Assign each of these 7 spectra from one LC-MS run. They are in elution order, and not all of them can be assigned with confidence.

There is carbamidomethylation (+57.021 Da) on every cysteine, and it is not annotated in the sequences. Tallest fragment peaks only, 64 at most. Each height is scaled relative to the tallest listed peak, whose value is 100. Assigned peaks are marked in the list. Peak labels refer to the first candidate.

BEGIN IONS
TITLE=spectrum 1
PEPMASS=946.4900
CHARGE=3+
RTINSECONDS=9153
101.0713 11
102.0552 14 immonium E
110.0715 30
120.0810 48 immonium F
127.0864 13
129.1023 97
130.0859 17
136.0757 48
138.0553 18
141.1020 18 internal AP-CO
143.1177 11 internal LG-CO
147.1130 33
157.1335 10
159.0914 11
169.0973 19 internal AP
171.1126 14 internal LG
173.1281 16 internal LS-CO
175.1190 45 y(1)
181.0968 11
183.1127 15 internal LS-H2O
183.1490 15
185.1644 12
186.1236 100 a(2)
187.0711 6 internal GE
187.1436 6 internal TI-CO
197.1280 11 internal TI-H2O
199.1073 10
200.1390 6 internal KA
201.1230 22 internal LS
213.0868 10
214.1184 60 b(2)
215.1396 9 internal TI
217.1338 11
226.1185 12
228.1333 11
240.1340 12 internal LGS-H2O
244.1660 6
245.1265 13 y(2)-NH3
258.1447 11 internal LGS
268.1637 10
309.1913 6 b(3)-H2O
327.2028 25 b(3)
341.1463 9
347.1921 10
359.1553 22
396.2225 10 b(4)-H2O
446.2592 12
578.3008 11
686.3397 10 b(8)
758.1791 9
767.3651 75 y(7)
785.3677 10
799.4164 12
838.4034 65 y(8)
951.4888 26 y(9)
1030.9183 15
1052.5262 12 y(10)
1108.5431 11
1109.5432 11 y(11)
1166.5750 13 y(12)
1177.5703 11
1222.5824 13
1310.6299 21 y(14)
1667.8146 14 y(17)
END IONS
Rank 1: NVLSAGGSGEVKAPFLGSGGTIAPSSFSSR (90%)
Species: Homo sapiens

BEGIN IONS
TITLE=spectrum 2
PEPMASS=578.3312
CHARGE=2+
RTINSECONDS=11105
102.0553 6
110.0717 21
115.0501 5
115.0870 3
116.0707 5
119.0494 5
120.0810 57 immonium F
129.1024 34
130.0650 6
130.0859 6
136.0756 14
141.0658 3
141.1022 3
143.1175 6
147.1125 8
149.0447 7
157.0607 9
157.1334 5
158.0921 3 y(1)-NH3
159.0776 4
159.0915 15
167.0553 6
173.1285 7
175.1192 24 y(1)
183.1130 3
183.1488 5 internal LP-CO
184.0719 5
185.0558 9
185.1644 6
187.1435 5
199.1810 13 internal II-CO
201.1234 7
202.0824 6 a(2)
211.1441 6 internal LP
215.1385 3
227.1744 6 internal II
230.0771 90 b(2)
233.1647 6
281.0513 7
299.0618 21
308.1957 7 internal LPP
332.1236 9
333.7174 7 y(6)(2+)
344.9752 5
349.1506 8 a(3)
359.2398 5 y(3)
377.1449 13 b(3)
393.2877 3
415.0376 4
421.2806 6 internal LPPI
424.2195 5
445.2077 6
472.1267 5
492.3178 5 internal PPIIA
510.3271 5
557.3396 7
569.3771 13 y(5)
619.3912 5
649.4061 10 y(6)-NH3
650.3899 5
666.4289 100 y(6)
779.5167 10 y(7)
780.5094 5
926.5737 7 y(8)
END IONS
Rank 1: NN(deam)FLPPIIAR (70%); or N(deam)NFLPPIIAR (30%)
Positional isomers that this scan does not fully resolve.
Species: Homo sapiens

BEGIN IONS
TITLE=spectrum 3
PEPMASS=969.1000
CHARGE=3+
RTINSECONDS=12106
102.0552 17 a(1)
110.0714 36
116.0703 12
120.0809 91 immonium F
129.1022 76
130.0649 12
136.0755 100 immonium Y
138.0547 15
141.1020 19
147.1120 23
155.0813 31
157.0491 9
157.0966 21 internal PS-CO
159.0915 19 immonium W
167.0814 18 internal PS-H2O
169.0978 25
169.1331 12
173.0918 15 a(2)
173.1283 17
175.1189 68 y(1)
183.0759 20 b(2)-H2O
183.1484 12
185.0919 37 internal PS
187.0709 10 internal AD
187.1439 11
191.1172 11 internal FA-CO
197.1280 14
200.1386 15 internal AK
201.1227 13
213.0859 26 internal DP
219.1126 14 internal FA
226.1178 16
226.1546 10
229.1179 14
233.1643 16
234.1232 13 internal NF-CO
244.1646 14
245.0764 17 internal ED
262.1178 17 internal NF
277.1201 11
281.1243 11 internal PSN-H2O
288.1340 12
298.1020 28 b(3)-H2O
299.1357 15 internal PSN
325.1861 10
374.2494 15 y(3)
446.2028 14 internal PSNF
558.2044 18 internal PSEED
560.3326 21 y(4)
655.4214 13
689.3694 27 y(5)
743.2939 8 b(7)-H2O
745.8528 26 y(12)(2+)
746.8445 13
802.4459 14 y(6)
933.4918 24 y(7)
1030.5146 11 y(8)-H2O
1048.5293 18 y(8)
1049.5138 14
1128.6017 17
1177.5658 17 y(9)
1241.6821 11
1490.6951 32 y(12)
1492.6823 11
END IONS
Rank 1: EADPSNFANFSAYPSEEDMIEWAKR selected as M+1 (90%)
Species: Homo sapiens

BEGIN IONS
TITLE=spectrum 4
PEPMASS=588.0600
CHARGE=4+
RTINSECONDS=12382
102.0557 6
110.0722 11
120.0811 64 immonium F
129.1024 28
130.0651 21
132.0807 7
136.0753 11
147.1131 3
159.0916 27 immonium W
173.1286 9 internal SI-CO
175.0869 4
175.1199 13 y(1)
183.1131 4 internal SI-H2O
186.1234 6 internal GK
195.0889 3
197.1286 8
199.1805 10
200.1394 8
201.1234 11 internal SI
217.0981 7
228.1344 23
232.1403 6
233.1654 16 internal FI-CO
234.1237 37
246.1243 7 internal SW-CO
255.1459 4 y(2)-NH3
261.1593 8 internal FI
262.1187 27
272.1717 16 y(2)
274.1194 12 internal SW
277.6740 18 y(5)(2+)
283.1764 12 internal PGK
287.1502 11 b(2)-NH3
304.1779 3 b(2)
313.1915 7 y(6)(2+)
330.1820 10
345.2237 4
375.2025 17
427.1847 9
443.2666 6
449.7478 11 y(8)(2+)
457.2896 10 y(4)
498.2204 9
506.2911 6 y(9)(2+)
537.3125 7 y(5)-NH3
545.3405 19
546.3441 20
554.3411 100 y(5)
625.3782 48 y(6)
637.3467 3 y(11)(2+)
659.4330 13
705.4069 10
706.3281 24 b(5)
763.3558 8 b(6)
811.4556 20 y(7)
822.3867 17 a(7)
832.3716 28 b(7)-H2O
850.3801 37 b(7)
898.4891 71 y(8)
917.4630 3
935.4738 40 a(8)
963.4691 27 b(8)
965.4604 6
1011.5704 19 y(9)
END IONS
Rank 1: FRWTDGSIIN(deam)FISWAPGKPR (98%)
Species: Homo sapiens

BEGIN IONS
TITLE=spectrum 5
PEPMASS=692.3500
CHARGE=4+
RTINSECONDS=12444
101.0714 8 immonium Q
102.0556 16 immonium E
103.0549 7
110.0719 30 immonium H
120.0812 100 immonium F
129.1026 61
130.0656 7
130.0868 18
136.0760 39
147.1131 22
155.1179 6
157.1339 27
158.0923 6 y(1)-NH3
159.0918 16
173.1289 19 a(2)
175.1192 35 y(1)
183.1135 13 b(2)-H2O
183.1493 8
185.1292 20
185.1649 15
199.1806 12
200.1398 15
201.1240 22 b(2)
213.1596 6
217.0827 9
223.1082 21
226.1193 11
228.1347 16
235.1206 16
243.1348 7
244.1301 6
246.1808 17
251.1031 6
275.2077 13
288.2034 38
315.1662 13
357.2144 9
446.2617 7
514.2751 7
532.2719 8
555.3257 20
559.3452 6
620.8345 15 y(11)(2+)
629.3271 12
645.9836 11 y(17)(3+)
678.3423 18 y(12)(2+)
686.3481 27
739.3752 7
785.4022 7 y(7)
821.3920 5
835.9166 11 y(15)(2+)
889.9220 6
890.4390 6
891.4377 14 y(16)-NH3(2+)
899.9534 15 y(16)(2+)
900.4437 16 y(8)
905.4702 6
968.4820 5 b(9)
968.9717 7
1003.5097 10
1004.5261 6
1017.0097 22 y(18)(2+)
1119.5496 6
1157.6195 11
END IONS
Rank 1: LSESLGFPHQSLDDALRDLSAAMHR (90%)
Species: Homo sapiens

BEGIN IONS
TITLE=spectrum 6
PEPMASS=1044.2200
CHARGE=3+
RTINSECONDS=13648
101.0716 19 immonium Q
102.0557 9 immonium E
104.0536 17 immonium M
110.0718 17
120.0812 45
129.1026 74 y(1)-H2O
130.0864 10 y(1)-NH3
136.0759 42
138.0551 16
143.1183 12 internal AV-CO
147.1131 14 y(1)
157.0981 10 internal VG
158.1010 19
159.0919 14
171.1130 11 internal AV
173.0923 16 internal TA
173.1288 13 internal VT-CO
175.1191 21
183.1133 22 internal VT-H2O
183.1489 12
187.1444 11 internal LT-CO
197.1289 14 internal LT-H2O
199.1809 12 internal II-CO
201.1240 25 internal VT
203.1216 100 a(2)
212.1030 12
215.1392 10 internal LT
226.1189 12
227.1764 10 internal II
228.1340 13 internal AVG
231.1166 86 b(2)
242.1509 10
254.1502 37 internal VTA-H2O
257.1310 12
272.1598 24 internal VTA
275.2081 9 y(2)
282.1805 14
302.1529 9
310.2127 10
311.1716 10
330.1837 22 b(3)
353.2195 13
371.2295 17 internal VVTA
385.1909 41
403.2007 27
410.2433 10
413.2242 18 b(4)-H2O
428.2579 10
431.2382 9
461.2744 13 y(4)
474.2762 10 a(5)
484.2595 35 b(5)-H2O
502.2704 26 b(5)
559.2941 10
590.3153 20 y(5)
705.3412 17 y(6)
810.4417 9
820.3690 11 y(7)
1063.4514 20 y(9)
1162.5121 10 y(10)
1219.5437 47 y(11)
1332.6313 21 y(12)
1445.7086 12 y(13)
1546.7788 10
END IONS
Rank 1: MVVTAVGVNSQTGIILTLLGVNEDDEGEKK selected as M+1 (90%)
Species: Homo sapiens

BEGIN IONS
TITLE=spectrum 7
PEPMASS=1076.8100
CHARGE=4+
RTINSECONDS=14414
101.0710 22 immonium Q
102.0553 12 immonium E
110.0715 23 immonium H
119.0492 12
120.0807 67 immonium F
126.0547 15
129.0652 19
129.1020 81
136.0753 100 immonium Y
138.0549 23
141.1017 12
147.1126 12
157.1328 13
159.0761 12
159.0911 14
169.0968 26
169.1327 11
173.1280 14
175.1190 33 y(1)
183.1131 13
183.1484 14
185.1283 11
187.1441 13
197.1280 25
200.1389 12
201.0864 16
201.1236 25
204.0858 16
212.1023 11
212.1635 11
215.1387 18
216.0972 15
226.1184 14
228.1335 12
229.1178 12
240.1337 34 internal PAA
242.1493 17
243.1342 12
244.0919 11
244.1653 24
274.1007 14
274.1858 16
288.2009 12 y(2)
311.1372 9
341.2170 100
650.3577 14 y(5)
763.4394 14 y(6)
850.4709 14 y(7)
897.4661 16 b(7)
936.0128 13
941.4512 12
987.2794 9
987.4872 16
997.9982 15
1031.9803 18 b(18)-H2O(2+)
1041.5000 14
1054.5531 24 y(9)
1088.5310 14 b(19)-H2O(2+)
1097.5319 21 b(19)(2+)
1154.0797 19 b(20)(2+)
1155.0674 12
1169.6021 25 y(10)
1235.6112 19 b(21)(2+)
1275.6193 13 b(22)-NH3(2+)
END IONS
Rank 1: TYEIPRHPGVTEQNEELSILYPAAIVTIDGFSLFQSLR (90%)
Species: Homo sapiens

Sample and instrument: The origin of the sample is Homo sapiens. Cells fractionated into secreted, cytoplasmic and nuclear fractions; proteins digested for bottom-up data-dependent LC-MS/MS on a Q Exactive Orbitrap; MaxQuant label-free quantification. Proteins were proteolysed with trypsin. Fragmentation mode: HCD.